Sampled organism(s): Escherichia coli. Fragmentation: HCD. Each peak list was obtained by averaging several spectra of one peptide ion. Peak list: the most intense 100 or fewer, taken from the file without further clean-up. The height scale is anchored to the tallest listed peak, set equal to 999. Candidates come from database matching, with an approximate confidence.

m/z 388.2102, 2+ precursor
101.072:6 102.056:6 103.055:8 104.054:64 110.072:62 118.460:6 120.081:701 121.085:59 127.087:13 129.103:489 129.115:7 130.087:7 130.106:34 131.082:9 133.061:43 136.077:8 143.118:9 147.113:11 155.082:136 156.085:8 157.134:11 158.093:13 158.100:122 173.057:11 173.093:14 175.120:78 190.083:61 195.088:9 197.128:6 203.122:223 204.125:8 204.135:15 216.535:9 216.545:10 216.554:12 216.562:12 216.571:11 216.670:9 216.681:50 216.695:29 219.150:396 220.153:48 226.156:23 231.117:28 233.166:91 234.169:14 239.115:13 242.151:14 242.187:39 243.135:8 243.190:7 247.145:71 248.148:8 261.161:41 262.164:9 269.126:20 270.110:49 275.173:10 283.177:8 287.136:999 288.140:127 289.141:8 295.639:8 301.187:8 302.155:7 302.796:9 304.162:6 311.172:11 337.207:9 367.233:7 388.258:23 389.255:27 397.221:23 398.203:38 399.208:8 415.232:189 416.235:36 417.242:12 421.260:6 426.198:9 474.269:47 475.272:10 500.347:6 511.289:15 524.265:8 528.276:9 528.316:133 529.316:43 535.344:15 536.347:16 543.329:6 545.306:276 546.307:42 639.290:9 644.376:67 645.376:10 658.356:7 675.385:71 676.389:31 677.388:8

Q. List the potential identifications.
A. MVAGLER
Assignment confidence: 0.99

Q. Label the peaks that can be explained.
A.
| m/z | ion |
|---|---|
| 175.120 | y1 |
| 304.162 | y2 |
| 474.269 | y4 |
| 545.306 | y5 |
| 644.376 | y6 |
| 231.117 | b2 |
| 302.155 | b3 |
| 158.093 | y1-NH3 |
| 287.136 | y2-NH3 |
| 528.276 | y5-NH3 |
| 203.122 | a2 |
| 242.151 | int(AGL) |
| 102.056 | immonium E |
| 104.054 | immonium M |
| 129.115 | immonium R |
| 204.125 | a2+i |
| 288.140 | y2-NH3+i |
| 289.141 | y2-NH3+2i |
| 475.272 | y4+i |
| 546.307 | y5+i |
| 645.376 | y6+i |

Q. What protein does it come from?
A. sn-glycerol-3-phosphate import ATP-binding protein UgpC (ugpC, P10907), residues 49 to 55.

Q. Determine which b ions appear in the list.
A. b2 and b3.

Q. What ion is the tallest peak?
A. Peak at m/z 287.136, assigned y2-NH3: the last 2 residues (ER), charge 1+ after loss of ammonia.